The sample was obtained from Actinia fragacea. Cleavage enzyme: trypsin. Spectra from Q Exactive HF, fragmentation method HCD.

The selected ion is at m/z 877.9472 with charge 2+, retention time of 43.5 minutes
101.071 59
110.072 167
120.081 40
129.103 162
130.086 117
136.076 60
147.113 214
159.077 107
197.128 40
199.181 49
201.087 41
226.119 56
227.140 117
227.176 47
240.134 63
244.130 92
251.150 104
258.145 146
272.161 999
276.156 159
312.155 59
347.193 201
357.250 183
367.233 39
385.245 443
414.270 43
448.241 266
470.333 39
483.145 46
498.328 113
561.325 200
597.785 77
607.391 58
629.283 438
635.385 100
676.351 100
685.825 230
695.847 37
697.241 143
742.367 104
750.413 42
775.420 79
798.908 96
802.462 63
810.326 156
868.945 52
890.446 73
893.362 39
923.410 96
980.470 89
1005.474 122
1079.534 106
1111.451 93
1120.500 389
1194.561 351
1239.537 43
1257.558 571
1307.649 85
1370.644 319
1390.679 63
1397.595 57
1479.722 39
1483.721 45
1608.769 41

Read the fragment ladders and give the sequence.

The precursor is at m/z 877.9472, its charge is 2+, and its neutral mass is 1753.880 Da.

The y series is read from the C-terminus and starts from water plus a proton (19.018):
y1 147.113: +128.095 = K
y2 276.156: +129.043 = E
y3 347.193: +71.037 = A
y4 448.241: +101.048 = T
y5 561.325: +113.084 = L/I
y6 676.351: +115.026 = D
y7 775.420: +99.069 = V
y8 890.446: +115.026 = D
y9 1005.474: +115.028 = D
y10 1120.500: +115.026 = D
y11 1257.558: +137.058 = H
y12 1370.644: +113.086 = L/I
y13 1483.721: +113.077 = L/I
Delta (MH+ - last y): 271.17 = an open gap

b-ion ladder, read starting at the N-terminus, from a single proton (1.007):
b2 159.077: +158.070 = a gap that may be A + S, or G + T (this step gives no order)
b3 272.161: +113.084 = L/I
b4 385.245: +113.084 = L/I
b5 498.328: +113.083 = L/I
b6 635.385: +137.057 = H
b7 750.413: +115.028 = D
b9 980.470: +230.057 = maybe D + D
b10 1079.534: +99.064 = V
b11 1194.561: +115.027 = D
b12 1307.649: +113.088 = L/I
b14 1479.722: +172.073 = a gap that may be A + T (this step gives no order)
b15 1608.769: +129.047 = E
Subtracting water and the last b ion from MH+: 128.11 = K

Result: <gap 158.070>LLLHDDDVDLTAEK, incomplete where a mass is shown. Mass does not tell L from I, so L stands for either.

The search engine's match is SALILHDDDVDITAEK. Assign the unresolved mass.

The gap of 158.070 is SA, calculated 158.069.
Whole peptide: calculated 1753.873 Da, measured 1753.880.

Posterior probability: 0.99
Explained peaks: 110.072 Imm-H | 129.103 y1-H2O | 130.086 y1-NH3 | 147.113 y1 | 159.077 b2 | 199.181 LI-CO internal | 201.087 AE internal | 227.176 LI internal | 251.150 LH internal | 258.145 y2-H2O | 272.161 b3 | 276.156 y2 | 347.193 y3 | 357.250 a4 | 367.233 b4-H2O | 385.245 b4 | 448.241 y4 | 470.333 a5 | 483.145 HDDD internal | 498.328 b5 | 561.325 y5 | 597.785 b11++ | 607.391 a6 | 629.283 y11++ | 635.385 b6 | 676.351 y6 | 685.825 y12++ | 695.847 b13-H2O++ | 742.367 y13++ | 750.413 b7 | 775.420 y7 | 798.908 y14++ | 868.945 prec-H2O++ | 890.446 y8 | 980.470 b9 | 1005.474 y9 | 1079.534 b10 | 1120.500 y10 | 1194.561 b11 | 1239.537 y11-H2O | 1257.558 y11 | 1307.649 b12 | 1370.644 y12 | 1390.679 b13-H2O | 1479.722 b14 | 1483.721 y13 | 1608.769 b15